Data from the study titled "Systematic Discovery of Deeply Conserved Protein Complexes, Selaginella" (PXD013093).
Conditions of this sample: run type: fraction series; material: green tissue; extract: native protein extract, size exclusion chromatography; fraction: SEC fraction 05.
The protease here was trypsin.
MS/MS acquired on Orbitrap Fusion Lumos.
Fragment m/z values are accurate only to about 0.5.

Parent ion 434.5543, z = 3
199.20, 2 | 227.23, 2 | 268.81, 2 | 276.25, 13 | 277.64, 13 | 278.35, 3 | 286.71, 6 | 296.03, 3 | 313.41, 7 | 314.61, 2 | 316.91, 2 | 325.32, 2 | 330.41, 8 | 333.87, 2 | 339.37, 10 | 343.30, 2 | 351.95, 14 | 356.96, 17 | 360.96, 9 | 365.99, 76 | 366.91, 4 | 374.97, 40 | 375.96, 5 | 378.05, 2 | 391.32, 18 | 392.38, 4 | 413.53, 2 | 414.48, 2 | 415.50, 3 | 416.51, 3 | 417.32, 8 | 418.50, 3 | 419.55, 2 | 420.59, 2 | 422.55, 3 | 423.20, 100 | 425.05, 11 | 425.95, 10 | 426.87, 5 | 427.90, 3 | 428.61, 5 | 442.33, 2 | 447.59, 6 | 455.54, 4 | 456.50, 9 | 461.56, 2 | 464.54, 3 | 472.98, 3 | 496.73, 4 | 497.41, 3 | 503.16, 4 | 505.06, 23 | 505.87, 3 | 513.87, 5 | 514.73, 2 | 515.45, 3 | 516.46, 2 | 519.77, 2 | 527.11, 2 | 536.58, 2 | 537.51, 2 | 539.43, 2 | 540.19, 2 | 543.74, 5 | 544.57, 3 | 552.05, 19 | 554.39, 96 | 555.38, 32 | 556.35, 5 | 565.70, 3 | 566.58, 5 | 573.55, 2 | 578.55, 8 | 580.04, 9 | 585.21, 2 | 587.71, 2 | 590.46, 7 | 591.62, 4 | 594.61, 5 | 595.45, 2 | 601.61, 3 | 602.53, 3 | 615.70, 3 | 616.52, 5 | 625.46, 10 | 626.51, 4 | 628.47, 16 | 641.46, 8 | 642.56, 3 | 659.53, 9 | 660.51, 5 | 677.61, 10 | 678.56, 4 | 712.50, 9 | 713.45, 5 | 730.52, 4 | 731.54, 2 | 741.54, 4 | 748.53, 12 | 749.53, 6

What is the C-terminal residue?
Arginine (R)

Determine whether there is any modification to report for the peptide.
No, none to report.

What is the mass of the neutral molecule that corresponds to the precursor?
1300.641 Da, calculated as (m/z − 1.00728) × 3.

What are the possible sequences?
KFVSQSAYDTR - near certain, 99%

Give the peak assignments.
m/z 276.25: y2 or b2
m/z 339.37: b6 2+
m/z 356.96: y6 2+
m/z 365.99: b7-H2O 2+
m/z 374.97: b7 2+
m/z 391.32: y3
m/z 392.38: y3 iso1
m/z 456.50: b8 2+
m/z 505.06: b9-H2O 2+ or y9-H2O 2+
m/z 554.39: y4
m/z 555.38: y4 iso1
m/z 590.46: b5
m/z 625.46: y5
m/z 626.51: y5 iso1
m/z 677.61: b6
m/z 678.56: b6 iso1
m/z 712.50: y6
m/z 713.45: y6 iso1
m/z 748.53: b7
m/z 749.53: b7 iso1

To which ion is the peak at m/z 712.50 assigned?
The ion observed at m/z 712.50 is y6. It represents the last 6 residues (SAYDTR), charge 1+.

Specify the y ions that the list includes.
y3, y4, y5 and y6.

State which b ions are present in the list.
b5, b6, b7 and b8.